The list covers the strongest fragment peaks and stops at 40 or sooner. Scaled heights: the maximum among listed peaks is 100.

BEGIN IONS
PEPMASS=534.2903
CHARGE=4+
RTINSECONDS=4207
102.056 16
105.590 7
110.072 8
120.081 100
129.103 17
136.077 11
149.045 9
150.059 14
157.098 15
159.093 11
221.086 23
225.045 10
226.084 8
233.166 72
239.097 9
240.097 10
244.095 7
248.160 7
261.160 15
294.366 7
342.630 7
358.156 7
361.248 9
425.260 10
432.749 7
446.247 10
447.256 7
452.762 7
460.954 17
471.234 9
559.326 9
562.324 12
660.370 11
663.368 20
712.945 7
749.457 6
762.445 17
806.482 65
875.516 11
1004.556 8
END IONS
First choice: WGNILGVNEFEIVTHHLR, probability 0.90
Precursor error: +9.4 ppm
Intensity explained: 36%
Bonds covered: 8 of 17
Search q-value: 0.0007
Protein: Mitochondrial metal transporter 1 (MMT1, Q03218)
Protein positions: 443-460
Observed mass: 2133.132 Da
Ion assignments: 425.260 y3 +HLR | 562.324 y4 +H | 663.368 y5 +T | 762.445 y6 +V | 875.516 y7 +I | 1004.556 y8 +E | 358.156 b3 +WGN | 471.234 b4 +I | 102.056 imm E | 110.072 imm H | 120.081 imm F | 159.093 imm W

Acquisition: Sample source (organism): Saccharomyces cerevisiae. The sample: material: mitochondria; genotype: wild type; method: Orbitrap Exploris 480, DDA positive mode. Digestion protease: trypsin. Fragmentation = HCD.